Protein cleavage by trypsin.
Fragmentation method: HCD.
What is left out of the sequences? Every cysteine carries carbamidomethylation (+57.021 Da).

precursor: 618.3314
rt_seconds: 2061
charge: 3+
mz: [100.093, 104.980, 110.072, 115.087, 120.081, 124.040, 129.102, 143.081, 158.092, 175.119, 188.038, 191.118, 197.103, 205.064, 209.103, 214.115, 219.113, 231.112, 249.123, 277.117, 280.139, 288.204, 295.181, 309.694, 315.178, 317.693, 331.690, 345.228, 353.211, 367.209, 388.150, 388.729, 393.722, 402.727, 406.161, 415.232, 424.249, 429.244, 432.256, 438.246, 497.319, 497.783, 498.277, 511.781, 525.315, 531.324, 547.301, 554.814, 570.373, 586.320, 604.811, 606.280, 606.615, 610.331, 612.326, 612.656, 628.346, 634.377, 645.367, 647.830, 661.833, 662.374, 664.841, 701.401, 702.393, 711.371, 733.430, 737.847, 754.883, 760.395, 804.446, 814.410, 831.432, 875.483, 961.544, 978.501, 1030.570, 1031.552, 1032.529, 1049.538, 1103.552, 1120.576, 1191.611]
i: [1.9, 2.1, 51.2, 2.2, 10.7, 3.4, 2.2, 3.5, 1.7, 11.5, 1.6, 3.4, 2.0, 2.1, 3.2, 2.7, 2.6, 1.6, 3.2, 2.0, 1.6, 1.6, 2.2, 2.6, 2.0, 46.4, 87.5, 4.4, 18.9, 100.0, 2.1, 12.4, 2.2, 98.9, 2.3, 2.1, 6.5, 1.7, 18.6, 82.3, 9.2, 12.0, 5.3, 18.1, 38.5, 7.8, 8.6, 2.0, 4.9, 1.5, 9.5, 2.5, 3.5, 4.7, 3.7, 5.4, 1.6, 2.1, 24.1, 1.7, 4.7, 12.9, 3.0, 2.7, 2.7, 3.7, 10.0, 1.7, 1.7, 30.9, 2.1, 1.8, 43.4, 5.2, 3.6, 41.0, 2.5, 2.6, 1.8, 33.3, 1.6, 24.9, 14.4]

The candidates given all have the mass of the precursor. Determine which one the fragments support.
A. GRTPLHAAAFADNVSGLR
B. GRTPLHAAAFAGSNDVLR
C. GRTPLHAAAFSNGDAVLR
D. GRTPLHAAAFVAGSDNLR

Chosen: A (GRTPLHAAAFADNVSGLR). Match counts for b and y ions: 29 for A, 21 for B, 20 for C and 19 for D.

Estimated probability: 99%
Explained peaks:
ion	m/z
imm. H	110.072
int(AA-CO)	115.087
imm. F	120.081
int(AA)	143.081
b3++	158.092
y1+	175.119
int(AF-CO)	191.118
b2-NH3+	197.103
int(HA)	209.103
int(AF)	219.113
int(HAA)	280.139
y2+	288.204
b3+	315.178
b6++	331.690
y3+	345.228
b7++	367.209
b8-H2O++	393.722
b8++	402.727
y4-NH3+	415.232
b9-H2O++	429.244
y4+	432.256
b9++	438.246
a5+	497.319
b10++	511.781
b5+	525.315
y5+	531.324
b11++	547.301
b12++	604.811
prec-H2O+++	612.326
prec-NH3+++	612.656
y6-NH3+	628.346
a6+	634.377
y6+	645.367
b13++	661.833
b6+	662.374
y13++	664.841
b14++	711.371
b15++	754.883
y7+	760.395
b8+	804.446
y8-NH3+	814.410
y8+	831.432
b9+	875.483
y9+	978.501
y10+	1049.538
y11-NH3+	1103.552
y11+	1120.576
y12+	1191.611